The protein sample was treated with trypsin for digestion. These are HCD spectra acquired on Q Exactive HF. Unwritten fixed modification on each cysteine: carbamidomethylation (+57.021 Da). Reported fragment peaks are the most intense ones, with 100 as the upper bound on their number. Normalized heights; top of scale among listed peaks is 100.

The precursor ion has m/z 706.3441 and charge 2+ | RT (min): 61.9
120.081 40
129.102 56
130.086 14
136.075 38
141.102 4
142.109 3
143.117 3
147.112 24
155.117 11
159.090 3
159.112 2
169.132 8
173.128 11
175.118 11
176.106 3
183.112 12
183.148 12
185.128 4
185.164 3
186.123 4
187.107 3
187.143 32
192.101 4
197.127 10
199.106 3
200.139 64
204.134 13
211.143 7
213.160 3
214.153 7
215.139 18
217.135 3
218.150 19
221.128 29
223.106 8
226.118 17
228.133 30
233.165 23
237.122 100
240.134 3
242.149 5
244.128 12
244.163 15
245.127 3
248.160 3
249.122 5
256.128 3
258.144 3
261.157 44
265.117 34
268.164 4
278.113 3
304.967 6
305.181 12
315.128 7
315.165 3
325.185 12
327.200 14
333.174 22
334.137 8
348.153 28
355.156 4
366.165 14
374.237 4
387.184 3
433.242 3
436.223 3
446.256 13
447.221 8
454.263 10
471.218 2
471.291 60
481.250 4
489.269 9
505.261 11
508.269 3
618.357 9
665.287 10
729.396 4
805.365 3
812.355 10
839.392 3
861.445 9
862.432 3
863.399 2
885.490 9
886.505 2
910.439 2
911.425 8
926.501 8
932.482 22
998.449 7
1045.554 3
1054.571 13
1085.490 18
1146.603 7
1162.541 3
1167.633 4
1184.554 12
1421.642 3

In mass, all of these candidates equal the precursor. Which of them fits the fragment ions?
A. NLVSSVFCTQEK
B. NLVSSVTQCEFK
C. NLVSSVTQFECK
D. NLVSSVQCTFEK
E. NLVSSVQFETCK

The peptide is NLVSSVFCTQEK (A). In terms of matched b and y ions, the counts are 10 for A, 8 for B, 8 for C, 8 for D and 8 for E.

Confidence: high
Interpreted peaks: 200.139 (a2), 129.102 (y1-H2O), 120.081 (F immonium), 228.133 (b2), 147.112 (y1), 1085.490 (y9), 327.200 (b3), 130.086 (y1-NH3), 1184.554 (y10), 505.261 (y4), 665.287 (y5), 812.355 (y6), 911.425 (y7), 998.449 (y8), 729.396 (b7-H2O), 258.144 (y2-H2O), 387.184 (y3-NH3)